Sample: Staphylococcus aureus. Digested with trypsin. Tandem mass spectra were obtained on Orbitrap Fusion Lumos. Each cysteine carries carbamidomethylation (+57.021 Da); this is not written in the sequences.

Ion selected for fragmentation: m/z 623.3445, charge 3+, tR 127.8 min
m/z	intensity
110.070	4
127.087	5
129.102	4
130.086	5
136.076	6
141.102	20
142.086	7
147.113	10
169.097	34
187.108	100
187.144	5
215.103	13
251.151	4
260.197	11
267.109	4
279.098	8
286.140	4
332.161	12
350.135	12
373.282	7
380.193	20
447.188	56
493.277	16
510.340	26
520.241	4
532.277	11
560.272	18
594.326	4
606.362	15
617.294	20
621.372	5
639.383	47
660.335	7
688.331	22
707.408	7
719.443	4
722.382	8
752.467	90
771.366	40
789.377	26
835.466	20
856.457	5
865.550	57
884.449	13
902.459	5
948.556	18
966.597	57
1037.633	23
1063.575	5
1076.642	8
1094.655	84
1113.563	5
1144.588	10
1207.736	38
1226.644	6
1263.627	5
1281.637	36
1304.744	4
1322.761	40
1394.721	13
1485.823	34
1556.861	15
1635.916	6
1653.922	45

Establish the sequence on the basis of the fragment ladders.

Neutral precursor mass: 1867.012 Da, from m/z 623.3445 at charge 3+.

y-ion series, C-terminus onward, starting at 19.018 (water plus a proton):
y1 147.113: +128.095 = K
y2 260.197: +113.084 = L/I
y3 373.282: +113.085 = L/I
y4 510.340: +137.058 = H
y5 639.383: +129.043 = E
y6 752.467: +113.084 = L/I
y7 865.550: +113.083 = L/I
y8 966.597: +101.047 = T
y9 1037.633: +71.036 = A
y10 1094.655: +57.022 = G
y11 1207.736: +113.081 = L/I
y12 1322.761: +115.025 = D
y13 1485.823: +163.062 = Y
y14 1556.861: +71.038 = A
y15 1653.922: +97.061 = P
Interval from the last y ion to the full peptide (MH+): 214.10 = a gap, perhaps D + V

That gives [214.10 Da]PAYDLGATLLEHLLK; these steps do not settle the rest. L = Leu or Ile.

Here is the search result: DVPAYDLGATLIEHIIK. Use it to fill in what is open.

214.10 = DV (calculated 214.095)
Its calculated mass is 1867.009 Da, and the precursor gives 1867.012.

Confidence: 0.99
What each peak is: y1 at 147.113, y2 at 260.197, y3 at 373.282, y3^2 at 187.144, y4 at 510.340, y5 at 639.383, y6 at 752.467, y7 at 865.550, y8 at 966.597, y9 at 1037.633, y10 at 1094.655, y11 at 1207.736, y12 at 1322.761, y13 at 1485.823, y14 at 1556.861, y15 at 1653.922, b2 at 215.103, y1-18 at 129.102, y1-17 at 130.086, y5-18 at 621.372, y10-18 at 1076.642, y15-18 at 1635.916, a2 at 187.108, PA-28 internal at 141.102, PA internal at 169.097, HI internal at 251.151, EH internal at 267.109, YD internal at 279.098, DLG internal at 286.140, PAY internal at 332.161, AYD internal at 350.135, IEH internal at 380.193, PAYD internal at 447.188, LIEH internal at 493.277, PAYDL internal at 560.272, PAYDLG internal at 617.294, immonium H at 110.070, immonium Y at 136.076